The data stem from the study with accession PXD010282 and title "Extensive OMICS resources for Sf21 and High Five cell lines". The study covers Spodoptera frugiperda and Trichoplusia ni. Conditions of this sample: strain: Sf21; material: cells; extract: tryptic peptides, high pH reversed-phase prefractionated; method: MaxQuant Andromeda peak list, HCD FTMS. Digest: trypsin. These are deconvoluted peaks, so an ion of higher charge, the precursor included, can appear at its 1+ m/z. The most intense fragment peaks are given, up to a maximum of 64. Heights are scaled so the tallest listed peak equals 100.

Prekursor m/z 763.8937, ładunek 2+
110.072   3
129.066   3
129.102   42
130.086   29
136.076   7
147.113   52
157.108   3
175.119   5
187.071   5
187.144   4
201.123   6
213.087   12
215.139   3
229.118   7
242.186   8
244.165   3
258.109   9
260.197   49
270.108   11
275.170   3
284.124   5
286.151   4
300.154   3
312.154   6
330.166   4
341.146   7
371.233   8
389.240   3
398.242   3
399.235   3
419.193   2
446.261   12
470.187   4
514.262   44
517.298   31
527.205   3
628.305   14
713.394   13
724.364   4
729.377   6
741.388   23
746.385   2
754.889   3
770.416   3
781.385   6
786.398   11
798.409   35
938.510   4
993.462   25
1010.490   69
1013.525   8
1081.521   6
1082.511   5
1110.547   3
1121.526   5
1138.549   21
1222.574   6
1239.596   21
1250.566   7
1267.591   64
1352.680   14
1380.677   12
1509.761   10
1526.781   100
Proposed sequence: REIDNLGPDAGELK 99%
Molecular formula: C64H107N19O24
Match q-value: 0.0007
Peaks accounted for: {"129.066": "int AG", "129.102": "y1-H2O", "130.086": "y1-NH3", "147.113": "y1", "187.071": "int DA", "201.123": "int ID-CO", "213.087": "int PD", "229.118": "int ID", "242.186": "y2-H2O", "258.109": "int AGE", "260.197": "y2", "270.108": "int GPD", "284.124": "int PDA", "286.151": "b2", "300.154": "int GEL", "341.146": "int GPDA", "371.233": "y3-H2O", "389.240": "y3", "399.235": "b3", "446.261": "y4", "470.187": "int PDAGE", "514.262": "b4", "517.298": "y5", "628.305": "b5", "713.394": "a6", "724.364": "b6-NH3", "729.377": "y7", "741.388": "b6", "754.889": "precursor-H2O++", "770.416": "a7", "781.385": "b7-NH3", "786.398": "y8", "798.409": "b7", "993.462": "b9-NH3", "1010.490": "b9", "1013.525": "y10", "1081.521": "b10", "1110.547": "y11-H2O", "1121.526": "b11-NH3", "1138.549": "b11", "1239.596": "a12", "1250.566": "b12-NH3", "1267.591": "b12", "1352.680": "y13-H2O", "1380.677": "b13", "1526.781": "precursor"}